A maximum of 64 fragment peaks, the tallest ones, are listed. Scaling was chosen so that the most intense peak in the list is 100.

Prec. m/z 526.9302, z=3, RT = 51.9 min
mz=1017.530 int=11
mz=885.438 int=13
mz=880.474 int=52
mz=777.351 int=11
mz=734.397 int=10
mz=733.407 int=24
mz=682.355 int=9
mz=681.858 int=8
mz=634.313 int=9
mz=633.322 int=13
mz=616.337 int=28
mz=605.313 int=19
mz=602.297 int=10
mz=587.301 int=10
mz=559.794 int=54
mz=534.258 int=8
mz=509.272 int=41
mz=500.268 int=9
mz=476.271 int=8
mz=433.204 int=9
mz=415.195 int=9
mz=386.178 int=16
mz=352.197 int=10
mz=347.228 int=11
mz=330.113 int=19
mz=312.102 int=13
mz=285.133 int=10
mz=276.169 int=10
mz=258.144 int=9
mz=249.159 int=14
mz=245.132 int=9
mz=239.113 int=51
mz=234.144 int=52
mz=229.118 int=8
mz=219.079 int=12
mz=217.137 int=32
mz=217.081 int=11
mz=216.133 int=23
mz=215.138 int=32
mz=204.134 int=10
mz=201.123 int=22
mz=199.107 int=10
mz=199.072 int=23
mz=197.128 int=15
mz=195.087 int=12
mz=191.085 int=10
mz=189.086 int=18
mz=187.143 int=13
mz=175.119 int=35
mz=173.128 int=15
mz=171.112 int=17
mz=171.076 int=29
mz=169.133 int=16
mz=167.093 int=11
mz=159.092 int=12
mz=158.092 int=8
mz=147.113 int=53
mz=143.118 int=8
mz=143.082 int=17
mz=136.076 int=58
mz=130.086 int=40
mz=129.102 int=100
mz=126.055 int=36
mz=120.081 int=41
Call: ESMITHFKEEISK (confident, 99%)
Calculated monoisotopic mass: 1577.7759 Da
Mass error: -4.5 ppm
Precursor neutral mass: 1577.769 Da
Peak identities:
129.102	y1-H2O
559.794	y9²⁺
147.113	y1
880.474	y7
234.144	y2
239.113	TH internal
120.081	immonium F
509.272	y8²⁺
130.086	y1-NH3
217.137	MI-CO internal
215.138	IT internal
616.337	y10²⁺
733.407	y6
199.072	b2-H2O
216.133	y2-H2O
201.123	IS internal
605.313	y5
330.113	b3-H2O
189.086	a2
197.128	IT-H2O internal
173.128	IS-CO internal
187.143	IT-CO internal
219.079	SM internal
217.081	b2
1017.530	y8
347.228	y3
285.133	HF internal
276.169	FK internal
352.197	ITH internal
191.085	SM-CO internal
587.301	y5-H2O
245.132	MI internal
500.268	y8-H2O²⁺
682.355	y11²⁺ iso1
258.144	KE internal
534.258	FKEE internal
681.858	y11²⁺
476.271	y4

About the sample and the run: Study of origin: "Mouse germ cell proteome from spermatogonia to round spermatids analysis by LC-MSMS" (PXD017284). The sample was sourced from Mus musculus. The sample: material: male germ cells; time: round spermatids; fraction: fraction 1. The sample was digested using trypsin. Measured on Q Exactive HF (HCD).